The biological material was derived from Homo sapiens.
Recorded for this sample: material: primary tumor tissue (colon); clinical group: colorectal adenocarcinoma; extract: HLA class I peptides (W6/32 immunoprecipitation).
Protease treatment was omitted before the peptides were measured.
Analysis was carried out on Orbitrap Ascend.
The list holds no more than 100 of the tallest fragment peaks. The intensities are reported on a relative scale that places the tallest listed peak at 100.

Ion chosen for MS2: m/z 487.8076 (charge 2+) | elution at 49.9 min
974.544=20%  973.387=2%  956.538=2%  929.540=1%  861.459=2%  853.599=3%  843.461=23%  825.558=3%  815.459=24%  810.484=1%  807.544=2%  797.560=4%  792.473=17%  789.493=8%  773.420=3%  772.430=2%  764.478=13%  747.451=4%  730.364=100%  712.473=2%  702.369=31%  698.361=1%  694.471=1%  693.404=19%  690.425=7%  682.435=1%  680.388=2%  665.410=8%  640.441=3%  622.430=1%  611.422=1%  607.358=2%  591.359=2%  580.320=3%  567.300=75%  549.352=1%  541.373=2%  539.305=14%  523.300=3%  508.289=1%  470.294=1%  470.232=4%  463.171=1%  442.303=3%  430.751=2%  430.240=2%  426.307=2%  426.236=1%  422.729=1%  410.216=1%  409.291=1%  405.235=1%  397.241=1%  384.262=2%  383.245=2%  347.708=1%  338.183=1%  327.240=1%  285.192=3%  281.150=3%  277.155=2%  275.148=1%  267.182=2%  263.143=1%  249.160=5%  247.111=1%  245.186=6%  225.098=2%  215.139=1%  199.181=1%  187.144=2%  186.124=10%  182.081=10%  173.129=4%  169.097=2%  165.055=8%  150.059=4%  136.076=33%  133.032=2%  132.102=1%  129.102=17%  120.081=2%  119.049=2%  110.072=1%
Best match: GKVVKVTIM, probability 0.90
Mods: none | Formula: C44H83N11O11S | Theoretical neutral mass: 973.5994 Da | Share of listed intensity explained: 9% | Bond coverage: 6 of 8 | From protein: Zinc finger CCHC-type and RNA-binding motif-containing protein 1 (ZCRB1, Q8TBF4) | Residues: 34-42
Peak identities:
mz,ion
150.059,y1
263.143,y2
591.359,y5
690.425,y6
789.493,y7
186.124,b2
285.192,b3
384.262,b4
611.422,b6
712.473,b7
825.558,b8
169.097,b2-NH3
267.182,b3-H2O
807.544,b8-H2O
797.560,a8
Another precursor seems to contribute: GKSHIGLVY (2+, m/z 487.28): y1 182.081, y2 281.150, b4 410.216, b5 523.300, b6 580.320, b7 693.404, b8 792.473